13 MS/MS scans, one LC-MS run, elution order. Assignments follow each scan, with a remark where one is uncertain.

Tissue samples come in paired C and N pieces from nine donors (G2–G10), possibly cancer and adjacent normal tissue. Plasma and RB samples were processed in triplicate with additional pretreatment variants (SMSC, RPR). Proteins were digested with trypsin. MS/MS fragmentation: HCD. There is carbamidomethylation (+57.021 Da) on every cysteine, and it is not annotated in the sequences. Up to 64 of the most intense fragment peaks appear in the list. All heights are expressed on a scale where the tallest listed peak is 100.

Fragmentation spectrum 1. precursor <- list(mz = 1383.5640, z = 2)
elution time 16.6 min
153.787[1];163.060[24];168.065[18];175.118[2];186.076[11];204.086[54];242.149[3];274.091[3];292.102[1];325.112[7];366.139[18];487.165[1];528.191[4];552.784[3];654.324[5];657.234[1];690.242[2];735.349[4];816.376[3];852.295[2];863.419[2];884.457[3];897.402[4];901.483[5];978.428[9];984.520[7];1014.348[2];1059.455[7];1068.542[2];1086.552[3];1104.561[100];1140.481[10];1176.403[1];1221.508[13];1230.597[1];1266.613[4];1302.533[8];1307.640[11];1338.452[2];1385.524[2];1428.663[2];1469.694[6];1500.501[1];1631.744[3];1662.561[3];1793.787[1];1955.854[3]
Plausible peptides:
1. LQLSNGNR, glycosylated (about 1865 Da of glycan, composition uncertain) | 0.90
Observed mass: 2765.113 Da
Fragment matches: 175.118 is y1; 242.149 is b2; 168.065 is HexNAc-2H2O; 186.076 is HexNAc-H2O; 204.086 is HexNAc; 366.139 is HexHexNAc; 528.191 is Hex2HexNAc; 552.784 is Y1^2; 654.324 is Y2^2; 735.349 is Y3^2; 816.376 is Y4^2; 897.402 is Y5^2; 901.483 is Y0; 1104.561 is Y1; 1307.640 is Y2; 1469.694 is Y3; 1631.744 is Y4; 1793.787 is Y5

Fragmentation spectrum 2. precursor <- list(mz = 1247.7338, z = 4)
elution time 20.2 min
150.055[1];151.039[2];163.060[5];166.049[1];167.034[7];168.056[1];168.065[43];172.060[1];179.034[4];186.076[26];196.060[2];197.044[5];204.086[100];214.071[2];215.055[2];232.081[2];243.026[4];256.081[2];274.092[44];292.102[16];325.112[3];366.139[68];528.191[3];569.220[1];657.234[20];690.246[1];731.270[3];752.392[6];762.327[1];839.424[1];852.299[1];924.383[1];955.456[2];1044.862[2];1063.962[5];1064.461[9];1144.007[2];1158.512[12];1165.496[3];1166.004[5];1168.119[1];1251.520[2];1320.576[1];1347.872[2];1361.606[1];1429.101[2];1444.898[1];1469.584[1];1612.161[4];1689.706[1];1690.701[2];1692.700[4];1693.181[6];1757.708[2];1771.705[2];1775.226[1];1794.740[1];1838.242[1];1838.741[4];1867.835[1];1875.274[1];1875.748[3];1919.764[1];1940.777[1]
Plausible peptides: unidentified
Observed mass: 4986.906 Da

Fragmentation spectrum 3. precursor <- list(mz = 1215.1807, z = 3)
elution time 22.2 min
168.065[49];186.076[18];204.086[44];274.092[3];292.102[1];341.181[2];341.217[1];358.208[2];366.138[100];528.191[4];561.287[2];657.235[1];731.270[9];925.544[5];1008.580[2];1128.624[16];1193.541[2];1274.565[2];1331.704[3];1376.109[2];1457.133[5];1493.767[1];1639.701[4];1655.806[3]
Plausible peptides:
1. LLNINPNK, glycosylated (about 2718 Da of glycan, composition uncertain) | 0.90
Observed mass: 3642.520 Da
Fragment matches: 358.208 is y3; 341.217 is b3; 341.181 is y3-NH3; 168.065 is HexNAc-2H2O; 186.076 is HexNAc-H2O; 204.086 is HexNAc; 366.138 is HexHexNAc; 528.191 is Hex2HexNAc; 925.544 is Y0; 1128.624 is Y1; 1331.704 is Y2; 1493.767 is Y3; 1655.806 is Y4

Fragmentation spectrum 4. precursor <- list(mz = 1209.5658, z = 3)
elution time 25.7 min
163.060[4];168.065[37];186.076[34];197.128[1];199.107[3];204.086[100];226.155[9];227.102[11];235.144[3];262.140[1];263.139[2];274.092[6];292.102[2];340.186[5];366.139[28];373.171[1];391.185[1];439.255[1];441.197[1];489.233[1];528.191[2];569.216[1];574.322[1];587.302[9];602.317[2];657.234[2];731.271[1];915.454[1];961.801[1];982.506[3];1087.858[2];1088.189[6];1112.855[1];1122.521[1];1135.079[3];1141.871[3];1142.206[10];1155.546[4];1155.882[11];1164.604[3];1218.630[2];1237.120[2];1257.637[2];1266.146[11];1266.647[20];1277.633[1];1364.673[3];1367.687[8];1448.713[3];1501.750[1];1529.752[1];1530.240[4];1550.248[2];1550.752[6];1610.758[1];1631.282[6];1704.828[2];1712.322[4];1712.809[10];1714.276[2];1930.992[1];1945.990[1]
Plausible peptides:
1. VYPELPKPSISSNNSKPVEDK plus an N-glycan near 1298 Da; its composition is open | 0.90
Observed mass: 3625.676 Da
Fragment matches: 262.140 is y2; 391.185 is y3; 587.302 is y5; 1501.750 is y14; 263.139 is b2; 489.233 is b4; 602.317 is b5; 373.171 is y3-H2O; 235.144 is a2; 574.322 is a5; 168.065 is HexNAc-2H2O; 186.076 is HexNAc-H2O; 204.086 is HexNAc; 366.139 is HexHexNAc; 528.191 is Hex2HexNAc; 1164.604 is Y0^2; 1266.146 is Y1^2; 1367.687 is Y2^2; 1448.713 is Y3^2; 1529.752 is Y4^2; 1610.758 is Y5^2; 197.128 is internal PV; 199.107 is internal PE-CO; 226.155 is internal PK; 227.102 is internal PE; 340.186 is internal PEL; 441.197 is internal PVED; 1266.647 is Y1^2 M+1

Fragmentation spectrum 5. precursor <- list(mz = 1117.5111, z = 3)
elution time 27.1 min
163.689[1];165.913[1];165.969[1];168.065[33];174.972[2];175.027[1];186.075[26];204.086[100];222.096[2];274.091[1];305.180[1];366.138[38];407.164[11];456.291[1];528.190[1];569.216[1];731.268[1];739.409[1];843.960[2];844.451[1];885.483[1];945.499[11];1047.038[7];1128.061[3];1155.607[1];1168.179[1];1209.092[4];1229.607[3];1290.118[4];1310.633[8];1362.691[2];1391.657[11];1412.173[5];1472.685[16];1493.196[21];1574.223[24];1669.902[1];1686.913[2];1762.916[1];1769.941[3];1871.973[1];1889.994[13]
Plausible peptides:
1. VTVRPGESVMVN(+1663.61)ISAK | 0.90
PTMs: an N-glycan of composition HexNAc5Hex4 on N12
Molecular formula: C136H232N26O68S
Bond coverage: 4 of 15
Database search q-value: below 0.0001
Observed mass: 3349.511 Da
Fragment matches: 305.180 is y3; 456.291 is b4; 739.409 is b7; 1155.607 is b11; 844.451 is y8-NH3; 168.065 is HexNAc-2H2O; 186.075 is HexNAc-H2O; 204.086 is HexNAc; 366.138 is HexHexNAc; 528.190 is Hex2HexNAc; 843.960 is Y0^2; 945.499 is Y1^2; 1047.038 is Y2^2; 1128.061 is Y3^2; 1209.092 is Y4^2; 1290.118 is Y5^2; 1686.913 is Y0; 1889.994 is Y1

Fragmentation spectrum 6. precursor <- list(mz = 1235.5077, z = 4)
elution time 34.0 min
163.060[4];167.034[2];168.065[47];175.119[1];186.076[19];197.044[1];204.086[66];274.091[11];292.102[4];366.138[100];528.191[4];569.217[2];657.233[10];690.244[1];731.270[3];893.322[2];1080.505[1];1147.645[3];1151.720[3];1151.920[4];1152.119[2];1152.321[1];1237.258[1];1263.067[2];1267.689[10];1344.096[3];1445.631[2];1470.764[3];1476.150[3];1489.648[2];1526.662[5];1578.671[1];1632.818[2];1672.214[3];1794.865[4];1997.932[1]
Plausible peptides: unassigned
Observed mass: 4938.002 Da

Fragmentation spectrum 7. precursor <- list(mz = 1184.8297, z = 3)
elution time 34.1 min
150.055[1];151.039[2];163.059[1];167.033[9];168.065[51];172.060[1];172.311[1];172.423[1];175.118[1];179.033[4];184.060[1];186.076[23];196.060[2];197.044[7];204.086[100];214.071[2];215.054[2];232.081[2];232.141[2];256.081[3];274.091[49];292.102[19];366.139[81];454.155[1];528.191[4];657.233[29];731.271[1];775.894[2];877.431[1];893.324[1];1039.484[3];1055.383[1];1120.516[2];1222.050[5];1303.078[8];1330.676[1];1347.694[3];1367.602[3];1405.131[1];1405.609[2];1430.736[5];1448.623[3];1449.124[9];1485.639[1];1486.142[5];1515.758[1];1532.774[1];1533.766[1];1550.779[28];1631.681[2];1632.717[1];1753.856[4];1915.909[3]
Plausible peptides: unknown
Observed mass: 3551.467 Da

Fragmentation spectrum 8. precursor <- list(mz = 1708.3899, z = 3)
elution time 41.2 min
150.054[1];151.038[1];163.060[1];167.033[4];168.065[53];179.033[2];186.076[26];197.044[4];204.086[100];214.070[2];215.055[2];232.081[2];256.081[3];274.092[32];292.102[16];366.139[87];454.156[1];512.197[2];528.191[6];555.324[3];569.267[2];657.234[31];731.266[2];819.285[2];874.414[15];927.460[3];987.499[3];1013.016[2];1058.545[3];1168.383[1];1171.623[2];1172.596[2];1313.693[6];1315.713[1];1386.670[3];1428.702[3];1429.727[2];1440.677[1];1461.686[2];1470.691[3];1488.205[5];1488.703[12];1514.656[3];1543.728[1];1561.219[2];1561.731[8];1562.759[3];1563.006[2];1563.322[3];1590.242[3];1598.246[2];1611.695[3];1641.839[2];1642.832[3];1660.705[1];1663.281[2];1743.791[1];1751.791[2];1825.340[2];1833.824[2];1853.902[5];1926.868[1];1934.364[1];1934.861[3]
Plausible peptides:
1. N(+2350.83)ISDGFDGIPDNVDAALALPAHSYSGR | 0.90
PTMs: an N-glycan of composition HexNAc4Hex5Fuc1NeuAc2 on N1
Molecular formula: C210H328N40O107
Bond coverage: 8 of 26
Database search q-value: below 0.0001
Observed mass: 5122.148 Da
Fragment matches: 569.267 is y5; 874.414 is y8; 987.499 is y9; 1058.545 is y10; 1171.623 is y11; 1313.693 is y13; 1641.839 is y16; 1853.902 is y18; 927.460 is y18^2; 168.065 is HexNAc-2H2O; 186.076 is HexNAc-H2O; 204.086 is HexNAc; 274.092 is NeuAc-H2O; 292.102 is NeuAc; 366.139 is HexHexNAc; 512.197 is HexHexNAcFuc; 528.191 is Hex2HexNAc; 657.234 is HexHexNAcNeuAc; 1386.670 is Y0^2; 1488.205 is Y1^2; 1561.219 is Y1+Fuc^2; 1751.791 is Y4^2; 1488.703 is Y1^2 M+1; 1561.731 is Y1+Fuc^2 M+1; 1642.832 is y16 M+1

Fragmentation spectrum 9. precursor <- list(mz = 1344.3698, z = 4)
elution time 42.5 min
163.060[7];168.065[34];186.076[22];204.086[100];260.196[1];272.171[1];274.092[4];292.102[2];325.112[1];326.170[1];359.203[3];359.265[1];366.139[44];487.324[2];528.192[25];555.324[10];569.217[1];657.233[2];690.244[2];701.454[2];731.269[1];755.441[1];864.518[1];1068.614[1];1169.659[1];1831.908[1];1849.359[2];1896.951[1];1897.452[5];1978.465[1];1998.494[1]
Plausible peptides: unassigned
Observed mass: 5373.450 Da

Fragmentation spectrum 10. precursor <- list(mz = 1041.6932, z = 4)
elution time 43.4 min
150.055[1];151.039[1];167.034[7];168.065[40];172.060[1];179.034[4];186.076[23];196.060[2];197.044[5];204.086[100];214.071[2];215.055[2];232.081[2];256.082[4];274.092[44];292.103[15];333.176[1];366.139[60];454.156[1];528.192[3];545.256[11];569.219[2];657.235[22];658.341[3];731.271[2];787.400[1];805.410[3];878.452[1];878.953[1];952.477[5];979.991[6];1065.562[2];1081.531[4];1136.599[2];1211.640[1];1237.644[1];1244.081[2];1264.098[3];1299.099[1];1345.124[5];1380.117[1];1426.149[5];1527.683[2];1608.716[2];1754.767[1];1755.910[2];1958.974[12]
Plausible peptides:
1. YLGN(+2407.85)ATAIFFLPDEGK | 0.90
PTMs: an N-glycan of composition HexNAc5Hex5NeuAc2 on N4
Molecular formula: C175H271N25O90
Bond coverage: 8 of 15
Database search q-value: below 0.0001
Observed mass: 4162.744 Da
Fragment matches: 333.176 is y3; 545.256 is y5; 658.341 is y6; 805.410 is y7; 952.477 is y8; 1065.562 is y9; 1136.599 is y10; 1237.644 is y11; 1211.640 is b11; 787.400 is b8-NH3; 1081.531 is b10-NH3; 168.065 is HexNAc-2H2O; 186.076 is HexNAc-H2O; 204.086 is HexNAc; 274.092 is NeuAc-H2O; 292.103 is NeuAc; 366.139 is HexHexNAc; 528.192 is Hex2HexNAc; 657.235 is HexHexNAcNeuAc; 878.452 is Y0^2; 979.991 is Y1^2; 1958.974 is Y1; 878.953 is Y0^2 M+1

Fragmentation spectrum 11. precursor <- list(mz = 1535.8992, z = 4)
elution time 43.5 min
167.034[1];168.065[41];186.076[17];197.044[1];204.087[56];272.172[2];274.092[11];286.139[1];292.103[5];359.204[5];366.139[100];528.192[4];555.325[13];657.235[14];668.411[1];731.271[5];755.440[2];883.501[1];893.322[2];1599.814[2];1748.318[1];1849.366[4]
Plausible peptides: unknown
Observed mass: 6139.568 Da

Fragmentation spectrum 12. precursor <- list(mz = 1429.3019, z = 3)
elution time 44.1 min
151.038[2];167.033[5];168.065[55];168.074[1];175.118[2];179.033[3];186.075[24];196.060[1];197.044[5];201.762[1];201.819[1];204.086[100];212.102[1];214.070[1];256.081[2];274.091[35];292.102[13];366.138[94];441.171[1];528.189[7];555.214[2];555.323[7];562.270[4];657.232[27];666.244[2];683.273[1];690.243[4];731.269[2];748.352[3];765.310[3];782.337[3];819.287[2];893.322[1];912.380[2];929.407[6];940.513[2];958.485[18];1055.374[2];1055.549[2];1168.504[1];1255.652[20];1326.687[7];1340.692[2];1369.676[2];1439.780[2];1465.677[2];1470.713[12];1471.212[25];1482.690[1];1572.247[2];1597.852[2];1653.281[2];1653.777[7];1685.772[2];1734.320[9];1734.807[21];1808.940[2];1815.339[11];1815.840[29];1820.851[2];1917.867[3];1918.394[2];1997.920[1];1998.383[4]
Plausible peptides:
1. NPNNDQVFPN(+1548.54)GTLAPSIPIWGGSWR | 0.90
PTMs: an N-glycan of composition HexNAc3Hex4NeuAc1 on N10
Molecular formula: C183H277N39O79
Bond coverage: 13 of 24
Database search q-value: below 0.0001
Observed mass: 4284.884 Da
Fragment matches: 175.118 is y1; 562.270 is y5; 748.352 is y6; 958.485 is y8; 1255.652 is y11; 1326.687 is y12; 1439.780 is y13; 1597.852 is y15; 1808.940 is y17; 212.102 is b2; 555.214 is b5; 683.273 is b6; 782.337 is b7; 929.407 is b8; 1482.690 is b14; 666.244 is b6-NH3; 765.310 is b7-NH3; 912.380 is b8-NH3; 1465.677 is b14-NH3; 168.065 is HexNAc-2H2O; 186.075 is HexNAc-H2O; 204.086 is HexNAc; 274.091 is NeuAc-H2O; 292.102 is NeuAc; 366.138 is HexHexNAc; 528.189 is Hex2HexNAc; 657.232 is HexHexNAcNeuAc; 1470.713 is Y1^2; 1572.247 is Y2^2; 1653.281 is Y3^2; 1734.320 is Y4^2; 1815.339 is Y5^2; 441.171 is internal PNND; 1471.212 is Y1^2 M+1; 1653.777 is Y3^2 M+1; 1734.807 is Y4^2 M+1; 1815.840 is Y5^2 M+1

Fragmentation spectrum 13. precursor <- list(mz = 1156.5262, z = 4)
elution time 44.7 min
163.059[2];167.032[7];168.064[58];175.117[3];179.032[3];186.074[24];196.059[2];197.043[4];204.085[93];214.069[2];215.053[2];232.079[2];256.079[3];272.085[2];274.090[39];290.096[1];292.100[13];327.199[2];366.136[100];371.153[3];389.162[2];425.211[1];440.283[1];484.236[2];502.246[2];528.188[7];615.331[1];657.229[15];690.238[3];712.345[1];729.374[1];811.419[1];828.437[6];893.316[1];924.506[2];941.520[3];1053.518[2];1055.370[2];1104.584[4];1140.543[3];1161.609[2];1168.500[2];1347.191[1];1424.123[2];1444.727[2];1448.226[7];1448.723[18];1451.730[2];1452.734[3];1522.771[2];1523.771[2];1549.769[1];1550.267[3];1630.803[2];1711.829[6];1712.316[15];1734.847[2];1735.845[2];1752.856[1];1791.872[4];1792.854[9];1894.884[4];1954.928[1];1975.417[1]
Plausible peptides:
1. SDSVILNVLYGPDAPTISPLNTSYR plus an N-glycan near 1931 Da; its composition is open | 0.90
Observed mass: 4622.076 Da
Fragment matches: 175.117 is y1; 425.211 is y3; 290.096 is b3; 389.162 is b4; 502.246 is b5; 615.331 is b6; 729.374 is b7; 828.437 is b8; 941.520 is b9; 1104.584 is b10; 1161.609 is b11; 1444.727 is b14; 272.085 is b3-H2O; 371.153 is b4-H2O; 484.236 is b5-H2O; 712.345 is b7-NH3; 811.419 is b8-NH3; 924.506 is b9-NH3; 1523.771 is b15-H2O; 168.064 is HexNAc-2H2O; 186.074 is HexNAc-H2O; 204.085 is HexNAc; 366.136 is HexHexNAc; 528.188 is Hex2HexNAc; 1448.226 is Y1^2; 1549.769 is Y2^2; 1630.803 is Y3^2; 1711.829 is Y4^2; 1792.854 is Y5^2; 327.199 is internal LNV; 440.283 is internal VILN; 1448.723 is Y1^2 M+1; 1550.267 is Y2^2 M+1; 1712.316 is Y4^2 M+1